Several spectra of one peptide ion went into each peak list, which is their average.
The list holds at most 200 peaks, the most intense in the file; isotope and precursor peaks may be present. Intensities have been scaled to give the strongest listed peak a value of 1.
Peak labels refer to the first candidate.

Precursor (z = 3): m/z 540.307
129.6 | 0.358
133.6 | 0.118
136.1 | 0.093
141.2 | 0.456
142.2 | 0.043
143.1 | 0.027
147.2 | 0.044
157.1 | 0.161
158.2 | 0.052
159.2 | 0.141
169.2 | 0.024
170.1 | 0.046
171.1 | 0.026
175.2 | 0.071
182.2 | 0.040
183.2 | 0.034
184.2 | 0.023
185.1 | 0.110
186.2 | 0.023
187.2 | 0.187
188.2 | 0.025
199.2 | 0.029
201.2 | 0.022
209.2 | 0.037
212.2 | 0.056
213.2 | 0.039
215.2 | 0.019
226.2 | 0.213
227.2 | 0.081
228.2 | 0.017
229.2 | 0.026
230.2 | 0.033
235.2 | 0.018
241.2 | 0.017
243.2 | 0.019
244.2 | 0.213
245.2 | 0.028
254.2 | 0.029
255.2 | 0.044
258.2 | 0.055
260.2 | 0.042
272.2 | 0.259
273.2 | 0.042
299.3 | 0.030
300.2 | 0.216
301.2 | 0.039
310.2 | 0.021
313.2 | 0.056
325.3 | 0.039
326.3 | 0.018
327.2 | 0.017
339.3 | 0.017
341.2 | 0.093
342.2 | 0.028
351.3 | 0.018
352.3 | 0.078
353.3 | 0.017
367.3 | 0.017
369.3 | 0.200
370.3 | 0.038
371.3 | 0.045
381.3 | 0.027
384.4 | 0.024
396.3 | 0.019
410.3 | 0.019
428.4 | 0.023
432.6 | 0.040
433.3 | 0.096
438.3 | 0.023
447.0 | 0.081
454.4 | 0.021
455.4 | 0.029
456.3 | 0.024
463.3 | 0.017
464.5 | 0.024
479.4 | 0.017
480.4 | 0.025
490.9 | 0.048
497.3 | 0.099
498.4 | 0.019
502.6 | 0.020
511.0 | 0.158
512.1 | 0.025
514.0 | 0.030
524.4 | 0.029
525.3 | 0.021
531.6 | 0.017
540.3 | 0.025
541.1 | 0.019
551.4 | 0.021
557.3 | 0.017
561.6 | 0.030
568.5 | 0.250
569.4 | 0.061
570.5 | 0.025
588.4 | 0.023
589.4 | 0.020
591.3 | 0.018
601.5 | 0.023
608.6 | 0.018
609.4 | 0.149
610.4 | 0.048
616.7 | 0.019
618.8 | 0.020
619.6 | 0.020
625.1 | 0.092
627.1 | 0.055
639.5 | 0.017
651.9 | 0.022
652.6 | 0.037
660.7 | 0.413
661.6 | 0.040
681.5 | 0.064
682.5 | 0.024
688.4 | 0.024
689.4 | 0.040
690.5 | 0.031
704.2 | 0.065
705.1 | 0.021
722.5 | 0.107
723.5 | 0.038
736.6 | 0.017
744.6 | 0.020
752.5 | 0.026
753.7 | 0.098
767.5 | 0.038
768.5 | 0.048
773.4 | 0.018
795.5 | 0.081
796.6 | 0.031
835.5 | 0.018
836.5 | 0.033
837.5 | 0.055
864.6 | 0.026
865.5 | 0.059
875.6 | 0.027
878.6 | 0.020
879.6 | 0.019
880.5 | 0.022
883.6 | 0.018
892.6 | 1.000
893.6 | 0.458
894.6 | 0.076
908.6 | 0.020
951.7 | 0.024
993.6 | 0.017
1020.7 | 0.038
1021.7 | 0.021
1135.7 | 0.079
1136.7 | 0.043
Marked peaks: 175.2: y1; 272.2: y2; 369.3: y3; 185.1: y3²⁺; 497.3: y4; 681.5: y6; 795.5: y7; 892.6: y8; 447.0: y8²⁺; 1020.7: y9; 511.0: y9²⁺; 1135.7: y10; 625.1: y11²⁺; 660.7: y12²⁺; 753.7: y13²⁺; 300.2: b2; 371.3: b3; 157.1: y1-H2O; 254.2: y2-H2O; 341.2: y6²⁺ or y9³⁺; 568.5: y10²⁺ or y5; 159.2: imm. W; 370.3: y3 13C; 498.4: y4 13C; 682.5: y6 13C; 796.6: y7 13C; 893.6: y8 13C; 1021.7: y9 13C; 1136.7: y10 13C
Sequence: LWAIDKPNIAQPPR (almost certain)
Calculated monoisotopic mass: 1617.8991 Da
Bond coverage: 12 of 13
Residues the ladder does not order: I9-A10

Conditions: Organism: Zea mays. Spectra were acquired by HCD fragmentation. Fragment masses are of low resolution, good to about 0.5 m/z.